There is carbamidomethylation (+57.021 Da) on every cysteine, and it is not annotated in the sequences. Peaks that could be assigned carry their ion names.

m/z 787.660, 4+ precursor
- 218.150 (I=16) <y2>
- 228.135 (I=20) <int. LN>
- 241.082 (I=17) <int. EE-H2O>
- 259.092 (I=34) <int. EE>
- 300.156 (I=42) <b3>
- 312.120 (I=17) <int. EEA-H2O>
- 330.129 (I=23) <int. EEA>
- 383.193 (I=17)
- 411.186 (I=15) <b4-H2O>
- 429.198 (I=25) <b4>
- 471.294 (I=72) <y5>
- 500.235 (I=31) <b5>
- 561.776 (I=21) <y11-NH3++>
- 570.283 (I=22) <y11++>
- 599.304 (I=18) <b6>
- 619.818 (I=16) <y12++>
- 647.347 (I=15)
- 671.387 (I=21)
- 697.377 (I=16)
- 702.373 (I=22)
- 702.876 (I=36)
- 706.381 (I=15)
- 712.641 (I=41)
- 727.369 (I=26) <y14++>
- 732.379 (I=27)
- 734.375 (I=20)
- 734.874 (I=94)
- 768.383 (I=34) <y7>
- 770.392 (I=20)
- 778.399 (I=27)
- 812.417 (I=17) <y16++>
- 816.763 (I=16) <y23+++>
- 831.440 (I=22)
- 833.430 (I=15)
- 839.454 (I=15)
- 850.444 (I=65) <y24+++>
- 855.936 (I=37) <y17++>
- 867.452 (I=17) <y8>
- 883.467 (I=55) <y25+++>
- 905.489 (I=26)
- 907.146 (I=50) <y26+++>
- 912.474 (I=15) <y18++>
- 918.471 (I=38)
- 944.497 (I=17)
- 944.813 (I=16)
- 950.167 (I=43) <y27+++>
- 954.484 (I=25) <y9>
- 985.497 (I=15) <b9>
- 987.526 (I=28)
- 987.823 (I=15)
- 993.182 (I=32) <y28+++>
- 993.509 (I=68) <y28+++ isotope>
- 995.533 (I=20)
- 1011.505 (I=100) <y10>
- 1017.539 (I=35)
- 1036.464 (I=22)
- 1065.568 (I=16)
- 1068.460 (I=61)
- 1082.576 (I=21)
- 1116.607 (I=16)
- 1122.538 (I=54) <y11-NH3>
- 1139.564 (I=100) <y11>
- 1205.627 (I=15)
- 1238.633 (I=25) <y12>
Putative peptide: GLEEAVTERPELLSGLNTVQGSVCHPGVAK (confidence 0.99)
PTMs: only the fixed ones
Elemental formula: C134H223N39O46S
Calculated mass: 3146.6030 Da
Intensity explained: 61%

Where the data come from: Experimental condition: organism: Synechococcus; treatment: cyanophage infection. Digestion was done with trypsin. For these measurements the instrument was Q Exactive and fragmentation was done by HCD.